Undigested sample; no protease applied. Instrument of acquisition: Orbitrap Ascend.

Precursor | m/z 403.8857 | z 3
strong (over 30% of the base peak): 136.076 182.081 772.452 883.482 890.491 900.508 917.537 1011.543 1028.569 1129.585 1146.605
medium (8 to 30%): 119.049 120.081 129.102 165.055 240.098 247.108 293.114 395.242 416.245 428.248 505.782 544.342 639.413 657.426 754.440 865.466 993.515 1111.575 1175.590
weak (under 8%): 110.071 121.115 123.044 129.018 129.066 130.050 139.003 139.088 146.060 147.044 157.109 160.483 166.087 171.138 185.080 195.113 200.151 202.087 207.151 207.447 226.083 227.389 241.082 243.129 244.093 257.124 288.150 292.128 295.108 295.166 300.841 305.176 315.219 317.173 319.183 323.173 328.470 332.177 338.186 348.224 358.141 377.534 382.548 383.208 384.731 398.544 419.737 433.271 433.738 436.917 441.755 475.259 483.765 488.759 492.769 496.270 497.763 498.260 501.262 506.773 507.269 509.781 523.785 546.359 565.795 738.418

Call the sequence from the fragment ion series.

With m/z 403.8857 and charge 3+, the precursor has a neutral mass of 1208.635 Da.

Reading the b ions from the N-terminus, with a proton (1.007) as the start:
b2 288.150: +287.143 = a gap, perhaps M + R, or T + W
b3 416.245: +128.095 = K
b4 544.342: +128.097 = K
b5 657.426: +113.084 = L/I
b6 772.452: +115.026 = D
b7 900.508: +128.056 = Q
b8 1028.569: +128.061 = Q
Final b -> MH+ less water: 163.06 = Y

Reading, N- to C-terminus: [287.143 Da]KKLDQQY (unresolved stretches are given as masses). L stands for leucine or isoleucine, which have the same mass.

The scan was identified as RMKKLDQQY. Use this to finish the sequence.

RM accounts for the 287.143 gap (calc. 287.142).
Total: 1208.634 Da calculated, 1208.635 Da from the precursor.

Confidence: secure, 99%
Peak assignments: 136.076 -> imm(Y); 182.081 -> y1; 244.093 -> int DQ; 257.124 -> int QQ; 288.150 -> b2; 292.128 -> y2-H2O; 293.114 -> y2-NH3; 416.245 -> b3; 441.755 -> b7-H2O++; 505.782 -> b8-H2O++; 544.342 -> b4; 639.413 -> b5-H2O; 657.426 -> b5; 754.440 -> b6-H2O; 772.452 -> b6; 883.482 -> b7-NH3; 900.508 -> b7; 1011.543 -> b8-NH3; 1028.569 -> b8